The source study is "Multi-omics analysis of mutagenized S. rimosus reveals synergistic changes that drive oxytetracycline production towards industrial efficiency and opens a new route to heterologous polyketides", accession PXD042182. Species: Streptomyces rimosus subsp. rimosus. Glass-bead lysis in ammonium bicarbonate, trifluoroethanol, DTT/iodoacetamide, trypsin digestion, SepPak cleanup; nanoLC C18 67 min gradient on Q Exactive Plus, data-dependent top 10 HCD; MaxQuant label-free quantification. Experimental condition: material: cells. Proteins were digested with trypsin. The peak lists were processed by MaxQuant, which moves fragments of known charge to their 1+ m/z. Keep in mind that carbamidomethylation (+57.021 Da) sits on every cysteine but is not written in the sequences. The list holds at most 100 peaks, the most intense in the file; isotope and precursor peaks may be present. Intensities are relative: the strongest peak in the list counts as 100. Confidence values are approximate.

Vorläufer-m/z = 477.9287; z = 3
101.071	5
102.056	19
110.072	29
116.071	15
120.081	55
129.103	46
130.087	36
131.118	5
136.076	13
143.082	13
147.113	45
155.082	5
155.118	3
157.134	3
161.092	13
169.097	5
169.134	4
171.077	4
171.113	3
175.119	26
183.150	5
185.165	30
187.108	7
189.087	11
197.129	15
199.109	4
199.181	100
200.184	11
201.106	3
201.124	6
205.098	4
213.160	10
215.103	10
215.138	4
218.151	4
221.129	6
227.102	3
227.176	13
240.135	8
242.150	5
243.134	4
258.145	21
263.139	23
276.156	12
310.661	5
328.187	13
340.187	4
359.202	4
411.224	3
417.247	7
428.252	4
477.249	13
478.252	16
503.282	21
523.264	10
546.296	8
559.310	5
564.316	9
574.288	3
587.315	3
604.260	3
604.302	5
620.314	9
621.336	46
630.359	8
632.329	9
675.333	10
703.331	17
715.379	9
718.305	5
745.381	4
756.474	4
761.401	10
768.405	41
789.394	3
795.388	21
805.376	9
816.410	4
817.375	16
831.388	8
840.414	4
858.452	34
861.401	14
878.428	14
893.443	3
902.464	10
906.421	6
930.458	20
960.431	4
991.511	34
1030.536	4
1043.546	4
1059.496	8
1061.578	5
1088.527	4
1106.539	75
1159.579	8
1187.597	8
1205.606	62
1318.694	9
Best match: VGAISESATLAVDAK
How sure: fairly confident
Runners-up: none
Modifications: none
Theoretical neutral mass: 1430.7617 Da
Error: +1.8 ppm
Share of listed intensity explained: 16%
Bonds covered: 5 of 14
From protein: Aminotransferase (SRIMR7_22210, A0ABY3Z8T3)
Residues: 22-36
Protein's organism: Streptomyces rimosus
Peak annotations: 102.056 immonium E | 129.103 a2 | 130.087 y1-NH3 | 147.113 y1 | 201.124 y2-NH3 | 218.151 y2 | 428.252 b5 | 503.282 y5 | 816.410 b9 | 858.452 y9-NH3